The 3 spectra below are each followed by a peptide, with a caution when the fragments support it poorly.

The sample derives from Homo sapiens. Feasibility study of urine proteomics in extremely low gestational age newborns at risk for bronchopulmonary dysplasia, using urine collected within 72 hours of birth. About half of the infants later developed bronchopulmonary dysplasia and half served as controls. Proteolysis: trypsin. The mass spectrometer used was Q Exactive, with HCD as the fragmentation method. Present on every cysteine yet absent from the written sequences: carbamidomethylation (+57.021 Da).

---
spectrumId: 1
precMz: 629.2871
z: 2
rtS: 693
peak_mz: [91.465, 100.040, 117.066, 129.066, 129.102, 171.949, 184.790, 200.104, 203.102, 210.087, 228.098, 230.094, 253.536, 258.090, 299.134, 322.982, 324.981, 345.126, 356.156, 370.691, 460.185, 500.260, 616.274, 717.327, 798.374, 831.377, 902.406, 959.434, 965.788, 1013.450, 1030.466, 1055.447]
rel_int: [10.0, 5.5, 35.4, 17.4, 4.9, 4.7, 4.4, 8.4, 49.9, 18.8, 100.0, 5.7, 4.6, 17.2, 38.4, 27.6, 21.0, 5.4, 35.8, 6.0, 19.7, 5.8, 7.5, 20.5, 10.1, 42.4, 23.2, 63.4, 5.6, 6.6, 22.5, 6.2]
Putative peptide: (fo)-AQAGANTRPCPS
Assignment confidence: strong
Other contenders: none
PTMs: formylation on the N-terminus
Elemental formula: C49H80N18O19S
Calculated mass: 1256.5568 Da
Mass error: +2.3 ppm
Measured neutral mass: 1256.560 Da
Peak annotations: y2 +PS 203.102; y4 +PC 460.185; y6 +TR 717.327; y7 +N 831.377; y8 +A 902.406; y9 +G 959.434; y10 +A 1030.466; b1 +(fo)-A 100.040; b2 +Q 228.098; b3 +A 299.134; b4 +G 356.156; b8 798.374; y3-H2O 345.126; y10-NH3 1013.450; b2-H2O 210.087; a2 200.104; internal AG 129.066; internal PC-CO 230.094; internal PC 258.090

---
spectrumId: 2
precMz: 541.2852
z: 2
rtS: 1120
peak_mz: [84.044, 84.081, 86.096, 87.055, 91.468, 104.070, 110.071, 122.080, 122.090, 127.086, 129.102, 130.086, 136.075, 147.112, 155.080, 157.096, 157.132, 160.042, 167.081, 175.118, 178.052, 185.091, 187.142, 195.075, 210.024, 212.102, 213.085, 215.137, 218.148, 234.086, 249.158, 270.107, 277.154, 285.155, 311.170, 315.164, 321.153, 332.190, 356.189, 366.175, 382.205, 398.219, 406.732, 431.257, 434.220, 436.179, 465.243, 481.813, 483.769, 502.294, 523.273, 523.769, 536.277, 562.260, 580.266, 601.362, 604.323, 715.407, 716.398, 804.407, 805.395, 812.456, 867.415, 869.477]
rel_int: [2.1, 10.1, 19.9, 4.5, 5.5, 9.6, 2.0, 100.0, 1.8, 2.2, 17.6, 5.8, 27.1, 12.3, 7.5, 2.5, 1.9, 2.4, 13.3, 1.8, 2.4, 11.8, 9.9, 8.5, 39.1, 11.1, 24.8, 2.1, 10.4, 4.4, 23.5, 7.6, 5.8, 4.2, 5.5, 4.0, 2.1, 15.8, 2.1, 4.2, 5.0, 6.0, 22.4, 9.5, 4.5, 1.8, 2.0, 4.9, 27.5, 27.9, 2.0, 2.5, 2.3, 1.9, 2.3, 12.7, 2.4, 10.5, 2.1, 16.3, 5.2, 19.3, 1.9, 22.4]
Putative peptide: (fo)-SPGPNVAVNAK
Assignment confidence: moderate
Other contenders: S(fo)PGPNVAVNAK, very weak
Measured neutral mass: 1080.556 Da
Peak annotations (first sequence): y1 +K 147.112; y2 +A 218.148; y3 +N 332.190; y4 +V 431.257; y5 +A 502.294; y6 +V 601.362; y7 +N 715.407; y8 +P 812.456; y8^2 406.732; y9 +G 869.477; y10^2 +P 483.769; b2 +(fo)-SP 213.085; b3 +G 270.107; b6 +PNV 580.266; y1-H2O 129.102; y1-NH3 130.086; y3-NH3 315.164; y8-NH3^2 398.219; b2-H2O 195.075; b6-H2O 562.260; a2 185.091; internal NVA 285.155; internal PNV 311.170; internal AVNA 356.189; internal PGPN 366.175; internal PNVA 382.205; internal PGPNV 465.243; internal PGPNVA 536.277; imm K-NH3 84.081; imm N 87.055

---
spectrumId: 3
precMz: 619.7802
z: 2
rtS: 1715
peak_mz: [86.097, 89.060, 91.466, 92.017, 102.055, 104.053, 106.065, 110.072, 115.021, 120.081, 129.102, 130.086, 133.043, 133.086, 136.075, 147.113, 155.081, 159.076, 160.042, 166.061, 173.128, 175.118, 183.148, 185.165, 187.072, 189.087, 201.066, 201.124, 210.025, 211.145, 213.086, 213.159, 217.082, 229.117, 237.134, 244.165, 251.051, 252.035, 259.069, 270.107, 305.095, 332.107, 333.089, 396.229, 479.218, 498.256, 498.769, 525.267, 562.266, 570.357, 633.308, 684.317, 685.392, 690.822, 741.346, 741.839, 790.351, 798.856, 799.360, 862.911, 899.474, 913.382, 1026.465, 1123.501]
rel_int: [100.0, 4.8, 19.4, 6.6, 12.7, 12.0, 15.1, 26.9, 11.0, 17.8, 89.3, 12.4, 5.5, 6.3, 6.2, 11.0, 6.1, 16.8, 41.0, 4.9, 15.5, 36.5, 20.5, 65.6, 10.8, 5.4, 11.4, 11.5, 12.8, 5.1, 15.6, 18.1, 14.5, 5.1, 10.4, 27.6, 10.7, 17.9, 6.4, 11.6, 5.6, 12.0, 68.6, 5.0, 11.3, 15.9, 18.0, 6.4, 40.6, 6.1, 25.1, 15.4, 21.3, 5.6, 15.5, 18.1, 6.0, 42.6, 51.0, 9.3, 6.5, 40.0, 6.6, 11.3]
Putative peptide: DPINDGEWHR
Assignment confidence: very strong
Other contenders: none
PTMs: none
Elemental formula: C53H75N17O18
Calculated mass: 1237.5476 Da
Mass error: -1.4 ppm
Measured neutral mass: 1237.546 Da
Peptide ends: one end was not made by the enzyme
Peak annotations: y1 +R 175.118; y3 +WH 498.256; y5 +GE 684.317; y7 +ND 913.382; y8 +I 1026.465; y9^2 +P 562.266; b2 +DP 213.086; imm L/I 86.097; imm E 102.055; imm H 110.072